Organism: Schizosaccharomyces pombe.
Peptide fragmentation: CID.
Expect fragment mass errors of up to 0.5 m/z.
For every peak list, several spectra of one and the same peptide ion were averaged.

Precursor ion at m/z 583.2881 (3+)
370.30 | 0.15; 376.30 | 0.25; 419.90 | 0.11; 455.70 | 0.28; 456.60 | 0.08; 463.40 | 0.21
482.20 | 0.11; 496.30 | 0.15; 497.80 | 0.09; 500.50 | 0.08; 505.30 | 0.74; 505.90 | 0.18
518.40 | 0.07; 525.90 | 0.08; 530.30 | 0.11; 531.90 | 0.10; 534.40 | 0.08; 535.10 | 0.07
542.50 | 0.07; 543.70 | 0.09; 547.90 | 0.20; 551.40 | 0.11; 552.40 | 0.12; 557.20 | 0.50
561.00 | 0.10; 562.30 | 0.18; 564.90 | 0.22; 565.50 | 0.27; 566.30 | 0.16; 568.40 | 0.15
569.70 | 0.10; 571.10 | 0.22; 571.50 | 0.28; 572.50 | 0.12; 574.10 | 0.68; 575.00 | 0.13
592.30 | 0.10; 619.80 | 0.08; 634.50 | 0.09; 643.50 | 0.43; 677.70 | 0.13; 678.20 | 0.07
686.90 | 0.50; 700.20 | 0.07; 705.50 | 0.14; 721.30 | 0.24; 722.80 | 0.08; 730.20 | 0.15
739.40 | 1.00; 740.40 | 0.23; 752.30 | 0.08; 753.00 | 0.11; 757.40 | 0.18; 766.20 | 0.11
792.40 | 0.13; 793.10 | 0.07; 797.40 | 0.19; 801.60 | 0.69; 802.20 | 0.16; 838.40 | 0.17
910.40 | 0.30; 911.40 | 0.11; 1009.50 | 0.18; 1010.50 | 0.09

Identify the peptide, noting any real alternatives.
- HSLSQEDLVFESSAAK 99%

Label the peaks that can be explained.
y4 376.30 | y5 463.40 | y6 592.30 | y7 739.40 | y8 838.40 | y8^2 419.90 | b7 797.40 | b8 910.40 | b8^2 455.70 | b9 1009.50 | b9^2 505.30 | b11^2 643.50 | b12^2 686.90 | b15^2 801.60 | y7 isotope 740.40 | b8 isotope 911.40 | b9 isotope 1010.50